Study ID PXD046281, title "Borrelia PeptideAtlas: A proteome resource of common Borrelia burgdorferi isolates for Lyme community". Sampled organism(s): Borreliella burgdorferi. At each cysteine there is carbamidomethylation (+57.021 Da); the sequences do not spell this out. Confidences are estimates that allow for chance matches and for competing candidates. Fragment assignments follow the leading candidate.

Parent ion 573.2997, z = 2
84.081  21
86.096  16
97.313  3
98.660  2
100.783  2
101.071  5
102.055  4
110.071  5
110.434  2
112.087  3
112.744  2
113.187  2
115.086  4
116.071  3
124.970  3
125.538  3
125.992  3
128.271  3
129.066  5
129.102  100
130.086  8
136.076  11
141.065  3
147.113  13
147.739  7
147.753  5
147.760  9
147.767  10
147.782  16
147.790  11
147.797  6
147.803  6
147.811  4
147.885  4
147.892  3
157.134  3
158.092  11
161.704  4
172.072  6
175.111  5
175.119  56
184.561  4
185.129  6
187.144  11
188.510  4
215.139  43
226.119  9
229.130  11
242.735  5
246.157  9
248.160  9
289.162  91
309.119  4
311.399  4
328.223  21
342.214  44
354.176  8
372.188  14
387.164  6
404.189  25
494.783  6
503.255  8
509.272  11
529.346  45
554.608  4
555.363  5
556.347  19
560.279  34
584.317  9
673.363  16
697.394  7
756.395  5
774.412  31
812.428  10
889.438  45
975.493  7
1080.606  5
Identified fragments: 175.119 -> y1 +R; 289.162 -> y2 +N; 404.189 -> y3 +N[+0.9840]; 503.255 -> y4 +V; 560.279 -> y5 +G; 673.363 -> y6 +L; 774.412 -> y7 +T; 889.438 -> y8 +D; 509.272 -> y9++ +K; 129.066 -> b2 +GA; 372.188 -> b4 +KD; 158.092 -> y1-NH3; 387.164 -> y3-NH3; 756.395 -> y7-H2O; 354.176 -> b4-H2O; 101.071 -> a2; 84.081 -> imm(K-NH3); 86.096 -> imm(L/I); 112.087 -> imm(R-NH3)
Peptide matches:
1. GAKDTLGVN[+0.9840]NR | likely
2. GAKDTLGVNN[+0.9840]R | long shot
The peaks do not settle the modification site.
Precursor neutral mass: 1144.585 Da